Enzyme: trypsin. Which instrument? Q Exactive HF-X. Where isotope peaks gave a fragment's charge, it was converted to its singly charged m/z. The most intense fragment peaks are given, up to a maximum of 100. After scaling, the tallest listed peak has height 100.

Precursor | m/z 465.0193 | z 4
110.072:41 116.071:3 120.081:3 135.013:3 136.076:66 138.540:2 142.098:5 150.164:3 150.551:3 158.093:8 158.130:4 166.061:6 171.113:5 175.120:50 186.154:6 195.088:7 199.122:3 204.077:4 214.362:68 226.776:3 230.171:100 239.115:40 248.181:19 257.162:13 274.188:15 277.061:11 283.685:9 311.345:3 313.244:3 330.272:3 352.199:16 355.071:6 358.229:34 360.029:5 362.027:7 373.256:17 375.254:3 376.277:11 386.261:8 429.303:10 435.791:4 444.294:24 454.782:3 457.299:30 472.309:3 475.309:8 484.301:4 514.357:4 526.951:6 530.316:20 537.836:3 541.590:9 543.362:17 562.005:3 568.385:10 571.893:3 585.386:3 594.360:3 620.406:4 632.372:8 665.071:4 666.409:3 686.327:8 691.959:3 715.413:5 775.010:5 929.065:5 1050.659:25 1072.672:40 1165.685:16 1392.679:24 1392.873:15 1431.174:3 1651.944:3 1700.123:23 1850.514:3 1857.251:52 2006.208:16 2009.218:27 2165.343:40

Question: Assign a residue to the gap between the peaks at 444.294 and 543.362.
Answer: A residue mass of 99.068, that of valine (V), matches the observed gap of 99.068.

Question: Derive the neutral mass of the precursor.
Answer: Neutral mass: 1856.048 Da; formula: (m/z − 1.00728) × 4.

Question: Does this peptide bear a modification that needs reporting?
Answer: Yes, record a TMT 6/10/11-plex tag on K8.

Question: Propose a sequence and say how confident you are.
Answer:
* THINYGVK(tmt)GDVAVVR - 99%

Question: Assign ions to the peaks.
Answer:
| m/z | ion |
|---|---|
| 175.120 | y1 +R |
| 274.188 | y2 +V |
| 373.256 | y3 +V |
| 444.294 | y4 +A |
| 543.362 | y5 +V |
| 715.413 | y7 +GD |
| 1072.672 | y8 +K(tmt) |
| 358.229 | y8^3 |
| 239.115 | b2 +TH |
| 352.199 | b3 +I |
| 686.327 | b6 +NYG |
| 158.093 | y1-17 |
| 257.162 | y2-17 |
| 514.357 | GVK(tmt) internal |
| 530.316 | K(tmt)GD internal |
| 110.072 | immonium H |
| 136.076 | immonium Y |
| 230.171 | cleaved tag |

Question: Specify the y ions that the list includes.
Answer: y1, y2, y3, y4, y5, y7 and y8.

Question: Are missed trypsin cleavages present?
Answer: The number of missed sites is 1: after K8.